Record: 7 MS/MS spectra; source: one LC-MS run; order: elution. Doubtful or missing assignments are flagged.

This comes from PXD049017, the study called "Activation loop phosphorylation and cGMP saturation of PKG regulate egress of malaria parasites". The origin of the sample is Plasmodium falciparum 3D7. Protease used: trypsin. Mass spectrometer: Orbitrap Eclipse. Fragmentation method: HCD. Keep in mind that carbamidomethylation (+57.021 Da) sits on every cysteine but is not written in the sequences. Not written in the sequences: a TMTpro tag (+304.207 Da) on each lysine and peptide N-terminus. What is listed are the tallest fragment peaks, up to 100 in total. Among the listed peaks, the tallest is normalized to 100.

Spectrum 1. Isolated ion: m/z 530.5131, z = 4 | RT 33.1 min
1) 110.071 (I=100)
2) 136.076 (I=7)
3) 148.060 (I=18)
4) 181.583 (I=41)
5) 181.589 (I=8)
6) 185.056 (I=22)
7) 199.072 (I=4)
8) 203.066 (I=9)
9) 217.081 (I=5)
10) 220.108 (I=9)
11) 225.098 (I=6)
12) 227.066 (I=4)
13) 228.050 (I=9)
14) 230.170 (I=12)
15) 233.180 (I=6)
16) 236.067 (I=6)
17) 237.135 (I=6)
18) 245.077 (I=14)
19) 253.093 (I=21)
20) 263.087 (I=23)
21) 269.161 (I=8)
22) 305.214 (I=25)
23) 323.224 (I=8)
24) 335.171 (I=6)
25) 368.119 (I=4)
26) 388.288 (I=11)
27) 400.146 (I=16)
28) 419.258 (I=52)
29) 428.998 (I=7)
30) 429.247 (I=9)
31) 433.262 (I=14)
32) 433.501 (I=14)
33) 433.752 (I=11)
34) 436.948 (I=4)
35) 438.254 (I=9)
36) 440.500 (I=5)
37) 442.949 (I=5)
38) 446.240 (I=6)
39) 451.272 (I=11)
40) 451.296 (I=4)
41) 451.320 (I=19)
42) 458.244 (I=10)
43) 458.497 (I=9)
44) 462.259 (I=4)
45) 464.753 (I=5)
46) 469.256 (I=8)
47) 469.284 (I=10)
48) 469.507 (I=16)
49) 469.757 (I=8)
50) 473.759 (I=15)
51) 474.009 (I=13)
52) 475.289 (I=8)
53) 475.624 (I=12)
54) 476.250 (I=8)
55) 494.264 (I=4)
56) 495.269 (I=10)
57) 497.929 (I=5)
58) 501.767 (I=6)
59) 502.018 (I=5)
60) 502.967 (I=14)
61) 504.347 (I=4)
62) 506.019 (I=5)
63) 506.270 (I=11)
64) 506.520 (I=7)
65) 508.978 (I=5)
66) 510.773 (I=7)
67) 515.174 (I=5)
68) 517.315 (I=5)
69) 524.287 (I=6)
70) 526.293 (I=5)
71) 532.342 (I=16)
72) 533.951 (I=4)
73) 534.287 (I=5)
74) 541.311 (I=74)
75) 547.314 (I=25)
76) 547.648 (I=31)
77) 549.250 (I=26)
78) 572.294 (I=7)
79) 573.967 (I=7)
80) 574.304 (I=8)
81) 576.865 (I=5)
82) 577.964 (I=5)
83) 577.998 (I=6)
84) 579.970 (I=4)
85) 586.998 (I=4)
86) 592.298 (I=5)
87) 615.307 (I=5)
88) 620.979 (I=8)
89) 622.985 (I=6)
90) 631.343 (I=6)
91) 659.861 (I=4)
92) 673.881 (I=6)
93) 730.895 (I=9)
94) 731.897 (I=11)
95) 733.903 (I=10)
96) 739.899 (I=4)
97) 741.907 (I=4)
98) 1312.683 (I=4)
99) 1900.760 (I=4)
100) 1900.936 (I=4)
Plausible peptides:
1) NLTSKRDT[Phospho]DHDE (65%)
2) NLTS[Phospho]KRDTDHDE (20%)
3) NLT[Phospho]SKRDTDHDE (10%)
The fragments leave the site open.
Fragment assignments (first sequence):
110.071,Imm-H
148.060,y(1)+
245.077,y(2)-H2O+
263.087,y(2)+
305.214,intact tag
368.119,internal DHD
400.146,y(3)+
419.258,b(1)+
436.948,b(6)+++
475.289,b(7)+++
475.624,b(7)+++ isotope
504.347,a(2)+
506.019,precursor-H3PO4++++
506.270,precursor-H3PO4++++ isotope
506.520,precursor-H3PO4++++ 2nd isotope
515.174,y(4)+
532.342,b(2)+
573.967,b(9)+++
574.304,b(9)+++ isotope
576.865,b(5)++

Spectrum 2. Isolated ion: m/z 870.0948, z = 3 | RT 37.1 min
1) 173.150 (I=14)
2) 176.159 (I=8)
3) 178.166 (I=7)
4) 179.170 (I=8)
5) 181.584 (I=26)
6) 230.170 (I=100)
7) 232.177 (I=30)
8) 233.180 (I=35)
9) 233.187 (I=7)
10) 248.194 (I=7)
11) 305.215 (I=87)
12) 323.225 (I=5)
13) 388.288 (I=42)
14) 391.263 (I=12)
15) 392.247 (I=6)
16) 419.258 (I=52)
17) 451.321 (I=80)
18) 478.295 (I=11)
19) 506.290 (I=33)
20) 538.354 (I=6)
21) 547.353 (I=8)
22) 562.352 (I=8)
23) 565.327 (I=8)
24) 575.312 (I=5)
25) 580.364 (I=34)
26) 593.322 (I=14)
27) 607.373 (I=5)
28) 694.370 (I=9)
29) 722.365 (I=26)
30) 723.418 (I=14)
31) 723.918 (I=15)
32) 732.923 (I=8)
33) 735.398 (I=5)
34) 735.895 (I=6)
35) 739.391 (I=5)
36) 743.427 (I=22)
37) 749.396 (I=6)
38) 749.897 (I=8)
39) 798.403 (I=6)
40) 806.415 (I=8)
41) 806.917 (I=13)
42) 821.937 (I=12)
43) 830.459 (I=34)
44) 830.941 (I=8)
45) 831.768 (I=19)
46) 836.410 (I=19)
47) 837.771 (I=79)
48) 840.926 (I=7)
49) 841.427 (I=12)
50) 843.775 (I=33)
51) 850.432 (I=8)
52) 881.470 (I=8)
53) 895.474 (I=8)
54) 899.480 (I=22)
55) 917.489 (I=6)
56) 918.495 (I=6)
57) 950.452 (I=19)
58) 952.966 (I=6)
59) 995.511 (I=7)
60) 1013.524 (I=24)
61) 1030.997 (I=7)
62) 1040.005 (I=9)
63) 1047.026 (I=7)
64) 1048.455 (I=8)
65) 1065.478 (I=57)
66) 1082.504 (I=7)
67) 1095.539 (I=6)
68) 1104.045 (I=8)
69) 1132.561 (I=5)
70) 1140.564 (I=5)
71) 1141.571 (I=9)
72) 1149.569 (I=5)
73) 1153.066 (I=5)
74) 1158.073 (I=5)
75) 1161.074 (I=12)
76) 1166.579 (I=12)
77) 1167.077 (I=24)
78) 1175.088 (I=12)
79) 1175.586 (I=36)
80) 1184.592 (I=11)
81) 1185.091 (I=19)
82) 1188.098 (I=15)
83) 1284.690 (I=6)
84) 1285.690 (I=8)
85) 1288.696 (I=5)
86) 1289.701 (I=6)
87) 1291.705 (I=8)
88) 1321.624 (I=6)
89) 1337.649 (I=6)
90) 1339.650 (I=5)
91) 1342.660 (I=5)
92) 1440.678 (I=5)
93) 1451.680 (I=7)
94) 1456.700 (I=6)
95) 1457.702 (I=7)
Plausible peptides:
1) NSSENNDKNS[Phospho]SYEK (98%)
Modified residues: phosphorylation on S10
Molecular formula: C87[13C]21H174N23[15N]6O42P
Precursor mass error: -0.4 ppm
Explained intensity: 44%
Fragment assignments:
305.215,intact tag
391.263,a(1)+
419.258,b(1)+
451.321,y(1)+
478.295,a(2)+
506.290,b(2)+
562.352,y(2)-H2O+
565.327,a(3)+
575.312,b(3)-H2O+
580.364,y(2)+
593.322,b(3)+
694.370,a(4)+
722.365,b(4)+
723.418,y(7)-H3PO4++
723.918,y(7)-H3PO4++ isotope
743.427,y(3)+
749.396,b(8)++
749.897,b(8)++ isotope
806.415,b(9)++
806.917,b(9)++ isotope
830.459,y(4)+
836.410,b(5)+
840.926,b(10)-H3PO4++
841.427,b(10)-H3PO4++ isotope
899.480,y(5)-H3PO4+
950.452,b(6)+
1013.524,y(6)-H3PO4+
1048.455,b(7)-NH3+
1065.478,b(7)+

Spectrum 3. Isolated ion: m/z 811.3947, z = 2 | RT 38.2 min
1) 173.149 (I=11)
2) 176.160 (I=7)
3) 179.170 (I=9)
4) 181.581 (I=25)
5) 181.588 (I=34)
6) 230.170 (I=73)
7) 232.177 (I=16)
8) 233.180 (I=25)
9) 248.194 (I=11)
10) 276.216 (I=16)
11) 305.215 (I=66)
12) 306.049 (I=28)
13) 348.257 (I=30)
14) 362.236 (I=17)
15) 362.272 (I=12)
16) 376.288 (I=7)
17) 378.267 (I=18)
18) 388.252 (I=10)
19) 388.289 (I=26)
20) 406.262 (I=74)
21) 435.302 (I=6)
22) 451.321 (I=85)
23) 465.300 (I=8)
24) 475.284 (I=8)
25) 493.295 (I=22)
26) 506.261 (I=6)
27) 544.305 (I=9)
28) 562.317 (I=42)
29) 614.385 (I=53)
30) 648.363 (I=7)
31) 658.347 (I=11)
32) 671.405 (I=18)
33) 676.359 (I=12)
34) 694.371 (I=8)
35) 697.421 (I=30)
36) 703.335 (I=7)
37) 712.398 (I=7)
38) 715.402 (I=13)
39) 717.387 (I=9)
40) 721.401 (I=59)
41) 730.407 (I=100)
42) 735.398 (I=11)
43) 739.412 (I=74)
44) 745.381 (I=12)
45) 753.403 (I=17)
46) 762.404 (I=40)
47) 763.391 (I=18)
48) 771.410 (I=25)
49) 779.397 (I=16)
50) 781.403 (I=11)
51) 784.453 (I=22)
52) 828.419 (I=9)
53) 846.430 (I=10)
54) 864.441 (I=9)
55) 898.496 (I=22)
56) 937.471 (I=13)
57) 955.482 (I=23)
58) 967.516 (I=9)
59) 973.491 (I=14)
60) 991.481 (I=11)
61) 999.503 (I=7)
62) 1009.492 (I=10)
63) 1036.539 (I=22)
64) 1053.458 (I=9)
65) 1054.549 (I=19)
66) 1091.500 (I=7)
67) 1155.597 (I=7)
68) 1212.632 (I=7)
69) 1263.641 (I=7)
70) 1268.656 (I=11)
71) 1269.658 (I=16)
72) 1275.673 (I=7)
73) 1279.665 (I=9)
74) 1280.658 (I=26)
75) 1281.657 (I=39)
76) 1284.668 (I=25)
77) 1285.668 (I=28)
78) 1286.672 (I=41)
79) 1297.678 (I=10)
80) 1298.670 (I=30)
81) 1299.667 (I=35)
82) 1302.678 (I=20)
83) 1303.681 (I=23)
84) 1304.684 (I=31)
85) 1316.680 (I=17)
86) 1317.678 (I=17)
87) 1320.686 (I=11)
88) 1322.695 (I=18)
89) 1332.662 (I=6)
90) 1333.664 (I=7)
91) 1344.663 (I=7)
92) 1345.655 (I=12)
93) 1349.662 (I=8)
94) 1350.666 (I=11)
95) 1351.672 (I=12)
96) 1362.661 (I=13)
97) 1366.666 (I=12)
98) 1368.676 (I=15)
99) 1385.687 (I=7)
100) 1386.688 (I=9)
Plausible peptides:
1) TSSNS[Phospho]M[Oxidation]YK (85%)
2) TSS[Phospho]NSM[Oxidation]YK (10%)
The fragments leave the site open.
Modified residues: phosphorylation on S5 and oxidation on M6
Molecular formula: C53[13C]14H111N12[15N]4O25PS
Precursor mass error: +2.0 ppm
Explained intensity: 25%
Fragment assignments (first sequence):
305.215,intact tag
378.267,a(1)+
406.262,b(1)+
451.321,y(1)+
465.300,a(2)+
475.284,b(2)-H2O+
493.295,b(2)+
562.317,b(3)-H2O+
614.385,y(2)+
676.359,b(4)-H2O+
694.371,b(4)+
697.421,y(3)-CH4SO+
762.404,precursor-H3PO4++
763.391,b(5)-H3PO4+
779.397,precursor-CH4SO++

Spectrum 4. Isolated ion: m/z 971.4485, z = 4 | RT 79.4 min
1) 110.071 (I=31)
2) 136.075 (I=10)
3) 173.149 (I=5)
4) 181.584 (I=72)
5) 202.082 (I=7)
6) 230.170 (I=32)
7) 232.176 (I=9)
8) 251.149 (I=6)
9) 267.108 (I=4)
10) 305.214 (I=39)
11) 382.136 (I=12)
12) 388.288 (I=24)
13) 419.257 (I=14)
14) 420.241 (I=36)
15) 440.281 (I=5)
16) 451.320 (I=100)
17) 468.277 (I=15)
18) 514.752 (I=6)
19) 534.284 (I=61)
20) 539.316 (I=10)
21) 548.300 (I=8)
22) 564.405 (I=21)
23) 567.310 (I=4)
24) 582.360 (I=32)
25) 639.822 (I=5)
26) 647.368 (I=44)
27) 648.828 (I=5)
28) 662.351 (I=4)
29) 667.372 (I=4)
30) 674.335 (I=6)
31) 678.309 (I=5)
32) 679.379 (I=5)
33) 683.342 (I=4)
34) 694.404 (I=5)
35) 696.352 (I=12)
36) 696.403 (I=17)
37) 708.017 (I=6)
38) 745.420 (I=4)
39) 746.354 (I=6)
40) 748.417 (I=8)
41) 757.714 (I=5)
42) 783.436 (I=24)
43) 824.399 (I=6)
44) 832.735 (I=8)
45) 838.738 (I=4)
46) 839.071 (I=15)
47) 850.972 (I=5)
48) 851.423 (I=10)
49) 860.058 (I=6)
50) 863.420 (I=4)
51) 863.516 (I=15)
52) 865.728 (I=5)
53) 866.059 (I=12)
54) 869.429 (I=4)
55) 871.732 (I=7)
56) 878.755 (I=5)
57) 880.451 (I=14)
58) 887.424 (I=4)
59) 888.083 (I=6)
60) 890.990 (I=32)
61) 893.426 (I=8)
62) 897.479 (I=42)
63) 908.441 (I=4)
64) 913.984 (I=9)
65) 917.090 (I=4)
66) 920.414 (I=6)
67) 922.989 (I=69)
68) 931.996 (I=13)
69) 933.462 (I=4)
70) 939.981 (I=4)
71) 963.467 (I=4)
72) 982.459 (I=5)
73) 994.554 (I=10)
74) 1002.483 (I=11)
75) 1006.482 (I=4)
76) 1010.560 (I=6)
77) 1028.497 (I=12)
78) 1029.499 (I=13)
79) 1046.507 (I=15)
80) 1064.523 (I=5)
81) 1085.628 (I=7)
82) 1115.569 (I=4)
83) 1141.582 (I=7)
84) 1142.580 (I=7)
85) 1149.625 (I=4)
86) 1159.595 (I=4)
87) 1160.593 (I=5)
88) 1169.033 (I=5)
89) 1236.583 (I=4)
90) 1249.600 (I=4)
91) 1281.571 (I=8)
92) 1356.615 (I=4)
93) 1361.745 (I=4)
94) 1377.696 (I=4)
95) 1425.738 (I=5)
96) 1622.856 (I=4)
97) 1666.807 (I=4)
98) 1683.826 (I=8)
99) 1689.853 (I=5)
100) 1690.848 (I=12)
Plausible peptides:
1) NDITS[Phospho]NDIHS[Phospho]QKDDNEDYINSNMK (65%)
2) NDITS[Phospho]NDIHSQKDDNEDY[Phospho]INSNMK (35%)
The fragments leave the site open.
Fragment assignments (first sequence):
110.071,Imm-H
136.075,Imm-Y
305.214,intact tag
382.136,internal ITS[Phospho]
419.257,b(1)+
451.320,y(1)+
534.284,b(2)+
582.360,y(2)+
647.368,b(3)+
648.828,b(9)-H3PO4++
679.379,y(3)-NH3+
696.403,y(3)+
748.417,b(4)+
783.436,y(4)+
880.451,y(5)-NH3+
897.479,y(5)+
1010.560,y(6)+
1046.507,b(7)-H3PO4+
1159.595,b(8)-H3PO4+
1160.593,b(8)-H3PO4+ isotope

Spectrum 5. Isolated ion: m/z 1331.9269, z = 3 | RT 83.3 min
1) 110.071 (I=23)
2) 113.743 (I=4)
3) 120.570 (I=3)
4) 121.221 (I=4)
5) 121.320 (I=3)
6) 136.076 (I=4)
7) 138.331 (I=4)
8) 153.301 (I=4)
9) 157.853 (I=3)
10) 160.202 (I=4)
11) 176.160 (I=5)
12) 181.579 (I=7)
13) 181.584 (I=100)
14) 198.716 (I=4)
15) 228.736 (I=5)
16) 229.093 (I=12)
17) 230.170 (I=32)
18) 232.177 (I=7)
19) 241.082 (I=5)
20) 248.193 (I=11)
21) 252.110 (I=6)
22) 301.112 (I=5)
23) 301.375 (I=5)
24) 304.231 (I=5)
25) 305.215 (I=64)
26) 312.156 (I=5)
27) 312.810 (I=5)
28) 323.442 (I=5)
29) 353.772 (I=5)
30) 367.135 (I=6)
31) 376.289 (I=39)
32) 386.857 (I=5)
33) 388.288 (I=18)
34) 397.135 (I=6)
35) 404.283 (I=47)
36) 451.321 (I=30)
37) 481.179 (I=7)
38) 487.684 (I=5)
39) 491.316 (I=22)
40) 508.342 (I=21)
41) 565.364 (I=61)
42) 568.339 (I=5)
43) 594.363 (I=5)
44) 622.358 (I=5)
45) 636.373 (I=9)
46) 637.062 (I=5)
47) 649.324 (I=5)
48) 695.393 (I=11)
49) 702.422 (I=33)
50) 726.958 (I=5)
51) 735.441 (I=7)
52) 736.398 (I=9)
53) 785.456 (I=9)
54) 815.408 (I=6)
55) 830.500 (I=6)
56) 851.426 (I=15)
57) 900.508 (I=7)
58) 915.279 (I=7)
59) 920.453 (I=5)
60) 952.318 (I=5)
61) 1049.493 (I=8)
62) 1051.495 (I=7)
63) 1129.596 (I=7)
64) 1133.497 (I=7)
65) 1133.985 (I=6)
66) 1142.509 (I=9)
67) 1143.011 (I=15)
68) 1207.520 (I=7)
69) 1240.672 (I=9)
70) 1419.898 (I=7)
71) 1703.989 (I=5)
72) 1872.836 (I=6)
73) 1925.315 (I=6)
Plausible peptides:
1) VSMNDS[Phospho]ELS[Phospho]LNNHDNNNDVIINNNM[Oxidation]HGGK (90%)
Modified residues: phosphorylation on S6, phosphorylation on S9 and oxidation on M25
Molecular formula: C144[13C]14H257N45[15N]4O63P2S2
Precursor mass error: -2.3 ppm
Explained intensity: 48%
Fragment assignments:
110.071,Imm-H
252.110,internal HGG
305.215,intact tag
367.135,internal NHD
376.289,a(1)+
404.283,b(1)+
451.321,y(1)+
481.179,internal NNHD
491.316,b(2)+
508.342,y(2)+
565.364,y(3)+
594.363,a(3)+
622.358,b(3)+
702.422,y(4)+
736.398,b(4)+
785.456,y(5)-CH4SO+
851.426,b(5)+
920.453,b(6)-H3PO4+
1049.493,b(7)-H3PO4+
1240.672,y(9)-CH4SO+

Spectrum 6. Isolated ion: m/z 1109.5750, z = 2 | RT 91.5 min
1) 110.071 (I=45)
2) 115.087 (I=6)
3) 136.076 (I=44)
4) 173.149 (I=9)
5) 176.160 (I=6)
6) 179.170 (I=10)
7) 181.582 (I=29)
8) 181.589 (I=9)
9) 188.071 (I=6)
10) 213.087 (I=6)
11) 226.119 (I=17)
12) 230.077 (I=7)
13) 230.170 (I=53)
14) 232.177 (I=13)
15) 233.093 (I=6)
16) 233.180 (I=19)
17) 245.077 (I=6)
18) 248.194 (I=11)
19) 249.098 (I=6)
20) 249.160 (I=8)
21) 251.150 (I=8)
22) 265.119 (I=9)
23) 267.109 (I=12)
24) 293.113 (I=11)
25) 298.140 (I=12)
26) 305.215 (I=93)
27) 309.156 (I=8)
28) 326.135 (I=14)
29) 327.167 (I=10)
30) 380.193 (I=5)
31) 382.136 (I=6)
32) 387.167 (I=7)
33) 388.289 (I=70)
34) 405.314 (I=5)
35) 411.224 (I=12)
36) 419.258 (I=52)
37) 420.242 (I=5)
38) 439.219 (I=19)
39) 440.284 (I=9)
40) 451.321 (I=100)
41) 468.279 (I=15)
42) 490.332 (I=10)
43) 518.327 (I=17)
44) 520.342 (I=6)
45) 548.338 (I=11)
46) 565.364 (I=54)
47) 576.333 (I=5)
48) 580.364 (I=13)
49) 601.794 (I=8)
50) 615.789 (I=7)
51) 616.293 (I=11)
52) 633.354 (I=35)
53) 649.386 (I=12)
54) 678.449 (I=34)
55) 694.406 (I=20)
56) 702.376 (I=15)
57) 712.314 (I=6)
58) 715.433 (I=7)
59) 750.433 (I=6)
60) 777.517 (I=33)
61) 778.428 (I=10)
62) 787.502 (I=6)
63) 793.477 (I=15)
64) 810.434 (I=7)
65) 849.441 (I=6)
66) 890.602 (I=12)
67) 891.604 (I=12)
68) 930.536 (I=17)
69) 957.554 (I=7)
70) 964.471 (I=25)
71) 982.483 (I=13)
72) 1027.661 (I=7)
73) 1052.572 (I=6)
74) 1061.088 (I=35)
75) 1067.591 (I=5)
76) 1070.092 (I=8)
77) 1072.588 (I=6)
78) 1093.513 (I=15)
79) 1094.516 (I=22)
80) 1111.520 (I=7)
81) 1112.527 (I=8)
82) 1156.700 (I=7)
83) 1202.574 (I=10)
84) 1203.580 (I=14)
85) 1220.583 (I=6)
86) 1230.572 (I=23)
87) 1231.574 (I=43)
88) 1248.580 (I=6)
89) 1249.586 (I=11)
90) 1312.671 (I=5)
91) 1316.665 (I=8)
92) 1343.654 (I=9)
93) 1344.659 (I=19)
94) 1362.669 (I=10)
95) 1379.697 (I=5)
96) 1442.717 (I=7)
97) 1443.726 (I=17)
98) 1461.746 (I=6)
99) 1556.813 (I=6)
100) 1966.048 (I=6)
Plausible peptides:
1) NVDS[Phospho]FDEHIVINK (99%)
Modified residues: phosphorylation on S4
Molecular formula: C83[13C]14H155N20[15N]4O32P
Precursor mass error: +1.2 ppm
Explained intensity: 41%
Fragment assignments:
110.071,Imm-H
305.215,intact tag
380.193,internal EHI
382.136,internal DEH
419.258,b(1)+
451.321,y(1)+
490.332,a(2)+
518.327,b(2)+
548.338,y(2)-NH3+
565.364,y(2)+
615.789,b(8)-H3PO4++
633.354,b(3)+
678.449,y(3)+
702.376,b(4)-H3PO4+
712.314,b(9)-H2O++
777.517,y(4)+
849.441,b(5)-H3PO4+
890.602,y(5)+
891.604,y(5)+ isotope
964.471,b(6)-H3PO4+
1027.661,y(6)+
1093.513,b(7)-H3PO4+
1156.700,y(7)+
1230.572,b(8)-H3PO4+
1343.654,b(9)-H3PO4+
1442.717,b(10)-H3PO4+

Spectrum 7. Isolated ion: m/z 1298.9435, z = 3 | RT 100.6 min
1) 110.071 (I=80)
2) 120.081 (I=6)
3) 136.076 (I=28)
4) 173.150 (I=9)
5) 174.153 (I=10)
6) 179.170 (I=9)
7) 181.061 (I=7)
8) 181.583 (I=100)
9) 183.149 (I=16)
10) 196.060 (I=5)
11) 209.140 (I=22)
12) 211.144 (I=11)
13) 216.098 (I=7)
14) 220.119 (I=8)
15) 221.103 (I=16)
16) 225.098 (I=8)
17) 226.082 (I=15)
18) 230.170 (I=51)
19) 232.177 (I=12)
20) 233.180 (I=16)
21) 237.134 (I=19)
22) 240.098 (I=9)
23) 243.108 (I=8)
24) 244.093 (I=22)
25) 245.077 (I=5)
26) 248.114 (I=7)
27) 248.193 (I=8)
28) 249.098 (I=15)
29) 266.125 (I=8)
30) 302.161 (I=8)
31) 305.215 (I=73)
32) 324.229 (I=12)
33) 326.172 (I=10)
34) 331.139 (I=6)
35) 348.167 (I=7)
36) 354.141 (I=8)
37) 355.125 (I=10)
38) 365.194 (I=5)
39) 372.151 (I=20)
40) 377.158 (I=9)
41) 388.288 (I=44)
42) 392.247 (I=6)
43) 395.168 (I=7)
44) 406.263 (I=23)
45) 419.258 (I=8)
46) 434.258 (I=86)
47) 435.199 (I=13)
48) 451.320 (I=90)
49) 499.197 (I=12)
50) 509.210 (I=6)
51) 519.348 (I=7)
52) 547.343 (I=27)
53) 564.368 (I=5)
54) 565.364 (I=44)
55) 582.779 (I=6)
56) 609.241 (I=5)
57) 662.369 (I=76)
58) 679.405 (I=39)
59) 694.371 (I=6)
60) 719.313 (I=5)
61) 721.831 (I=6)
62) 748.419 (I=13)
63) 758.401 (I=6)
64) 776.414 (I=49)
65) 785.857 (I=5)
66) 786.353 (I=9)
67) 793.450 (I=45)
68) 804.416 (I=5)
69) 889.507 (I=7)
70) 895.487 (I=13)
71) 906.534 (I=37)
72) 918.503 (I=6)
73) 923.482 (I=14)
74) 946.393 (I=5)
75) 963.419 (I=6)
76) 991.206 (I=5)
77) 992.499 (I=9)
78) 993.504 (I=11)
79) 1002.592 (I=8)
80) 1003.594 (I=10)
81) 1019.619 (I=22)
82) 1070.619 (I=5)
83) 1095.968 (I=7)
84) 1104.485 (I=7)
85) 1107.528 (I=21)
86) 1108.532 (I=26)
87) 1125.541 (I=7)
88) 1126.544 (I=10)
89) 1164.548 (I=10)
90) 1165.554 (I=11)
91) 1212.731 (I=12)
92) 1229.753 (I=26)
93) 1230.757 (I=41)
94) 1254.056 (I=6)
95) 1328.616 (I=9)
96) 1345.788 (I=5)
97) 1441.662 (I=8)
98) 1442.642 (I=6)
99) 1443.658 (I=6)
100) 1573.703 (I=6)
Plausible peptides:
1) ELDNFS[Phospho]DGYNEQNEQHVM[Oxidation]DPILLNNNK (98%)
Modified residues: phosphorylation on S6 and oxidation on M18
Molecular formula: C151[13C]14H255N40[15N]4O60PS
Precursor mass error: +0.6 ppm
Explained intensity: 66%
Fragment assignments:
110.071,Imm-H
120.081,Imm-F
136.076,Imm-Y
183.149,internal PI-CO
209.140,internal HV-CO
211.144,internal PI
216.098,internal NE-CO
226.082,internal NE-H2O
237.134,internal HV
243.108,internal QN
244.093,internal NE
266.125,internal QH
305.215,intact tag
324.229,internal PIL
326.172,internal DPI
354.141,internal NEQ-H2O
365.194,internal QHV
372.151,internal NEQ
377.158,internal EQH-H2O
395.168,internal EQH
406.263,a(1)+
434.258,b(1)+
451.320,y(1)+
499.197,internal HVM[Oxidation]D
509.210,internal NEQH
519.348,a(2)+
547.343,b(2)+
565.364,y(2)+
662.369,b(3)+
679.405,y(3)+
748.419,a(4)+
758.401,b(4)-H2O+
776.414,b(4)+
793.450,y(4)+
889.507,y(5)-NH3+
895.487,a(5)+
906.534,y(5)+
923.482,b(5)+
992.499,b(6)-H3PO4+
993.504,b(6)-H3PO4+ isotope
1002.592,y(6)-NH3+
1003.594,y(6)-NH3+ isotope
1019.619,y(6)+
1107.528,b(7)-H3PO4+
1108.532,b(7)-H3PO4+ isotope
1164.548,b(8)-H3PO4+
1165.554,b(8)-H3PO4+ isotope
1212.731,y(8)-NH3+
1229.753,y(8)+
1441.662,b(10)-H3PO4+